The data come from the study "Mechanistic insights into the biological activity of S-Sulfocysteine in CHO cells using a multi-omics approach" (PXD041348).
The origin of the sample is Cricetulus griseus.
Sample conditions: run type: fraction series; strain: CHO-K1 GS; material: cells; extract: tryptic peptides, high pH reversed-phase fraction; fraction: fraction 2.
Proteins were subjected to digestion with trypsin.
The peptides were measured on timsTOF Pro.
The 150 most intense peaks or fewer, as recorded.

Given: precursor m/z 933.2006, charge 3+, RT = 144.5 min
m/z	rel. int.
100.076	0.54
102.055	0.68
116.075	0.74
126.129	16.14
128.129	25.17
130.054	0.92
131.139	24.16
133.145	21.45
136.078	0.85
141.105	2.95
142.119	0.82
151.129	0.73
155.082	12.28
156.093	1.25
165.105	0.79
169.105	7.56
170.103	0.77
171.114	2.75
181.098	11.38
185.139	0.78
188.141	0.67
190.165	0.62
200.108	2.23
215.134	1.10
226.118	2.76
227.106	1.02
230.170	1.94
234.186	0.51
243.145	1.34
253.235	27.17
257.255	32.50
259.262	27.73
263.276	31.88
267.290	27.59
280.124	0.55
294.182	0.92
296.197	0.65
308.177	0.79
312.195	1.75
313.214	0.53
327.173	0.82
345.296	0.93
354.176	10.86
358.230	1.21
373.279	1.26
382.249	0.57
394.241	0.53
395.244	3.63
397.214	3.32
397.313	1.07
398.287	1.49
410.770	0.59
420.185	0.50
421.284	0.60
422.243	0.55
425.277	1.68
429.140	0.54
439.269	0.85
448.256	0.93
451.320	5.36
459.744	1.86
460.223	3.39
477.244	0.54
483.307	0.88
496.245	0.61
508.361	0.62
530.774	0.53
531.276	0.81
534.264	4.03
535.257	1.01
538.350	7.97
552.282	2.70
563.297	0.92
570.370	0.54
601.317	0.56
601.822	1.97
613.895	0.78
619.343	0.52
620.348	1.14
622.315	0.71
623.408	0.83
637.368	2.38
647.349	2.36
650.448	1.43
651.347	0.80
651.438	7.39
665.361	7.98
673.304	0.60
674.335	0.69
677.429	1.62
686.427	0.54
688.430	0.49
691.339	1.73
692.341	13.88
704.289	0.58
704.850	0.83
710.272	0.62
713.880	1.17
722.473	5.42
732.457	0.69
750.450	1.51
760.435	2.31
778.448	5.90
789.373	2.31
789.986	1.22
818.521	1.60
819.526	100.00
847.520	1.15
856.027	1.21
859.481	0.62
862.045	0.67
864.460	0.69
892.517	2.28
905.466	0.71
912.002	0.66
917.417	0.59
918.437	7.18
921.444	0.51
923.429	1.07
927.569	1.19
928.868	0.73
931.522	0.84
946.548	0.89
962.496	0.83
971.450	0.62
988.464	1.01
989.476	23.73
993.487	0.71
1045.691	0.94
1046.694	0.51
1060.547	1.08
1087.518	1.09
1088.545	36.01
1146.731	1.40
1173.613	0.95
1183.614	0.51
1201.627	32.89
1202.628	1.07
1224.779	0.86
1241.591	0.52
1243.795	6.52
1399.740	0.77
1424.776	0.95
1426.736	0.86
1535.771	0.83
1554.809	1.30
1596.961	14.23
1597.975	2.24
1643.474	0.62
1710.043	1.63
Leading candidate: [TMTpro]-EEEPEAVLPGAQPTLIPAISK[TMTpro]
Estimated confidence: firm
Molecular formula: C114[13C]14H211N25[15N]4O39; Calculated monoisotopic mass: 2796.5770 Da; Matched intensity: 58%; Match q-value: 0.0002; Order taken from the database: E1-E2, P4-E5, G10-A11
What each peak is: y1 (451.320), y2 (538.350), y3 (651.438), y4 (722.473), y5 (819.526), y7 (1045.691), y8 (1146.731), y9 (1243.795), y10++ (686.427), y12++ (750.450), y13 (1596.961), y14 (1710.043), b2 (563.297), b3 (692.341), b5 (918.437), b6 (989.476), b7 (1088.545), b8 (1201.627), b11 (1426.736), b12 (1554.809), y9-NH3++ (613.895), y10-H2O++ (677.429), y13-H2O++ (789.986), b3-H2O (674.335), b8-H2O (1183.614), a7 (1060.547), internal-PG (155.082), internal-AV (171.114), internal-QP (226.118), internal-PGAQ (354.176), internal-PTLI (425.277), imm. E (102.055), reporter ion (126.129), reporter ion (128.129), reporter ion (131.139), reporter ion (133.145), y7 isotope (1046.694), b8 isotope (1202.628), y13 isotope (1597.975)